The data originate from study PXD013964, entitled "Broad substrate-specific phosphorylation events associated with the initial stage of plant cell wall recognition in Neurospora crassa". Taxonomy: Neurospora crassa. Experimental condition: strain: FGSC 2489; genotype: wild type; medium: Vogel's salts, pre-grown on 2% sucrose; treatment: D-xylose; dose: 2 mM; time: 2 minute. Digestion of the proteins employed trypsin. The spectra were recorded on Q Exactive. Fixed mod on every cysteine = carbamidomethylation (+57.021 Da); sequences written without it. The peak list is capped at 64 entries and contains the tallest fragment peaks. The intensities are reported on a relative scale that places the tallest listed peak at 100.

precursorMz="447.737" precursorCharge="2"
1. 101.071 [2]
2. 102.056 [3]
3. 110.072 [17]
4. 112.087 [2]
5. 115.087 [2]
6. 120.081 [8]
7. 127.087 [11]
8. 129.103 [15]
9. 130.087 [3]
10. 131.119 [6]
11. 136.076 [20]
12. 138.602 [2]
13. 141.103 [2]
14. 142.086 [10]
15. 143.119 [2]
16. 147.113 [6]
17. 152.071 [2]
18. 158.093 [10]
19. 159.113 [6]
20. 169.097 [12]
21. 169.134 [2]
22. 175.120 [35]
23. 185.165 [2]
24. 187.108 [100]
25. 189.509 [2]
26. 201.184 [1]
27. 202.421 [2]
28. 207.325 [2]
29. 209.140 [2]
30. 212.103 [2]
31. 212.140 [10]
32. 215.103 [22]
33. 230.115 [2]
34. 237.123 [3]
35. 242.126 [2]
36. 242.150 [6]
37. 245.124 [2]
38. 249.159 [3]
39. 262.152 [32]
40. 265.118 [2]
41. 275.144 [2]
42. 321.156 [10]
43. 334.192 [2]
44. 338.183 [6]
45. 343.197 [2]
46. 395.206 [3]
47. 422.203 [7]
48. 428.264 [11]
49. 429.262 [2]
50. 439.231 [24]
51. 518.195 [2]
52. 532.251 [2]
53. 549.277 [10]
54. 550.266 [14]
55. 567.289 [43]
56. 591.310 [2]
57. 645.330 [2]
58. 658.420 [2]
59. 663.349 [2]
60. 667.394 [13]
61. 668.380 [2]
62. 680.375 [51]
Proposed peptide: DVIQTYR (0.99)
Modifications: none | Molecular formula: C39H63N11O13 | Calculated mass: 893.4607 Da | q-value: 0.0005 | Protein match: Mitochondrial-processing peptidase subunit alpha (mpp, P23955) | Organism: Neurospora crassa | Observed mass: 893.459 Da
Peak assignments:
101.071 imm(Q)
112.087 imm(R-NH3)
136.076 imm(Y)
158.093 y1-NH3
175.120 y1
187.108 a2
212.103 internal QT-H2O
215.103 b2
230.115 internal QT
237.123 internal TY-CO
242.150 internal IQ
265.118 internal TY
275.144 y4-H2O++
321.156 y2-NH3
338.183 y2
343.197 internal IQT
422.203 y3-NH3
439.231 y3
549.277 y4-H2O
550.266 y4-NH3
567.289 y4
663.349 y5-NH3
680.375 y5